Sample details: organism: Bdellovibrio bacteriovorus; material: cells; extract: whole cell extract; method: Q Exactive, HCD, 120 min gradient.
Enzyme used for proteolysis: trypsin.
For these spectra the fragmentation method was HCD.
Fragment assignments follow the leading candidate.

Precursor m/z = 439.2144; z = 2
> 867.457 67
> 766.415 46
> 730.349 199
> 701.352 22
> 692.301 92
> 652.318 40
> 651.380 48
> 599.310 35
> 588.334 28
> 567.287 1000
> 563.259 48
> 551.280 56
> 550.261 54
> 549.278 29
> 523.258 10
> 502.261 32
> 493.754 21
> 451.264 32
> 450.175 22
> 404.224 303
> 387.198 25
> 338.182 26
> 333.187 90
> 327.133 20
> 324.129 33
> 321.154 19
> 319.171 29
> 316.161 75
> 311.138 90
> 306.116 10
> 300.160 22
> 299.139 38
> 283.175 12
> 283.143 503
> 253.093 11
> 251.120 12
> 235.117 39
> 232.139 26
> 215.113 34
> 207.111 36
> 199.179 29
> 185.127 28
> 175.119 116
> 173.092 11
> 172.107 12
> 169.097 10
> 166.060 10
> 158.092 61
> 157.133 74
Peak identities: y1-NH3 = 158.092, internal AT = 173.092, y1 = 175.119, y2-NH3 = 215.113, y2 = 232.139, a2 = 283.143, internal YY-CO = 299.139, b2 = 311.138, y3-NH3 = 316.161, internal YY = 327.133, y3 = 333.187, y4-NH3 = 387.198, y4 = 404.224, y5-H2O = 549.278, y5-NH3 = 550.261, y5 = 567.287, y6 = 730.349
Sequence: FYYATGR
Probability: 0.99
Explained intensity: 73%
Backbone bonds with an ion: 6 of 6
Protein match: Small ribosomal subunit protein uS9 (rpsI, A0A150WTD2)
Taxon: Bdellovibrio bacteriovorus
Measured neutral mass: 876.414 Da
Residues the ladder does not order: none